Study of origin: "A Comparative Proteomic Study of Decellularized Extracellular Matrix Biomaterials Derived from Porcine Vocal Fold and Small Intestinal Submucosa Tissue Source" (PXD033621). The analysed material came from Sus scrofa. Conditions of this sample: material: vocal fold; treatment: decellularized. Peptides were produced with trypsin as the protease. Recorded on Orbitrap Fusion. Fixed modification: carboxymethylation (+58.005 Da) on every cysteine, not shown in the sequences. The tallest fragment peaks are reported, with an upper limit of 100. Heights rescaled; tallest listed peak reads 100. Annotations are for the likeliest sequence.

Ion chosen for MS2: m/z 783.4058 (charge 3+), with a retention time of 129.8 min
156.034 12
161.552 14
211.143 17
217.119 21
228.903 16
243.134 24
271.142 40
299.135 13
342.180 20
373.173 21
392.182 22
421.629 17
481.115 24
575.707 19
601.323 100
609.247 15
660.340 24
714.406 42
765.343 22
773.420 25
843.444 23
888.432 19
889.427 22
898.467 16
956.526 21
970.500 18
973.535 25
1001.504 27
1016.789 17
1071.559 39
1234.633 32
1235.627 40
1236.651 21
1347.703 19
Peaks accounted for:
- 601.32: y5+
- 714.41: y6+ +L
- 843.44: y7+ +E
- 956.53: y8+ +L
- 1071.56: y9+ +D
- 1234.63: y10+ +Y
- 1347.70: y11+ +L
- 271.14: b3+ +AAQ
- 342.18: b4+ +A
- 888.43: b9+
- 1001.50: b10+ +L
- 373.17: y3-H2O+
- 211.14: int LP
- 243.13: int LE
- 392.18: int LYD
- 660.34: int PSSFQL
- 889.43: b9+ isotope
- 1235.63: y10+ isotope
Potential peptides:
1. AAQAPSSFQLLYDLELPIEDK [99%]
Formula: C107H166N24O35
Monoisotopic mass: 2347.1947 Da
Intensity explained: 65%
Bonds covered: 10 of 20
Neutral mass: 2347.196 Da